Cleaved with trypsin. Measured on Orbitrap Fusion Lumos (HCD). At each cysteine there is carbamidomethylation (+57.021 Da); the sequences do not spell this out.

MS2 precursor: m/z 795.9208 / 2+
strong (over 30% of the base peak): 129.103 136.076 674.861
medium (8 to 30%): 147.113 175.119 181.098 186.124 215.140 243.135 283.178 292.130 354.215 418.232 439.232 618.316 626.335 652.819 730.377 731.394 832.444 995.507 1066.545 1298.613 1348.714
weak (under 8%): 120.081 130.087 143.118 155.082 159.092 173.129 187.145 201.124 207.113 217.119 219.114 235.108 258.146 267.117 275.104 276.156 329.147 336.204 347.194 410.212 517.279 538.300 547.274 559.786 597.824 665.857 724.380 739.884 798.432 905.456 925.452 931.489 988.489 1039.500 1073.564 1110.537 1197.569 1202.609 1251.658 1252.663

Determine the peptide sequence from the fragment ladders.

Precursor neutral mass is 1589.827 Da (m/z 795.9208, charge state 2+).

With water plus a proton (19.018) as the starting point, the y ladder from the C-terminus reads:
y1 147.113: +128.095 = K
y2 276.156: +129.043 = E
y3 347.194: +71.038 = A
y4 418.232: +71.038 = A
y5 547.274: +129.042 = E
y6 618.316: +71.042 = A
y7 731.394: +113.078 = L/I
y8 832.444: +101.050 = T
y9 995.507: +163.063 = Y
y10 1066.545: +71.038 = A
y12 1251.658: +185.113 = perhaps G + K (order unknown)
y13 1348.714: +97.056 = P
Mass difference, last y ion to MH+: 242.12 = perhaps E + L/I, or K + N, or N + Q (order unknown)

These steps get as far as [242.12]P[185.113]AYTLAEAAEK, leaving the gaps open. Mass does not tell L from I, so L stands for either.

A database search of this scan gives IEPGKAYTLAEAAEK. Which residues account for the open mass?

IE accounts for the 242.12 gap (calc. 242.127).
GK accounts for the 185.113 gap (calc. 185.116).
Its calculated mass is 1589.830 Da, and the precursor gives 1589.827.

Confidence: secure
Peak annotations: 129.103 is y_1-H2O, 130.087 is y_1-NH3, 136.076 is Y immonium, 147.113 is y_1, 155.082 is internal PG, 186.124 is internal GK, 207.113 is internal AY-CO, 215.140 is a_2, 235.108 is internal AY, 243.135 is b_2, 258.146 is y_2-H2O, 276.156 is y_2, 283.178 is internal PGK, 347.194 is y_3, 354.215 is internal PGKA, 418.232 is y_4, 517.279 is internal PGKAY, 547.274 is y_5, 597.824 is y_11 2+, 618.316 is y_6, 626.335 is y_12 2+, 665.857 is y_13-H2O 2+, 674.861 is y_13 2+, 730.377 is y_14-H2O 2+, 731.394 is y_7, 832.444 is y_8, 995.507 is y_9, 1066.545 is y_10, 1251.658 is y_12, 1252.663 is y_12 isotope, 1348.714 is y_13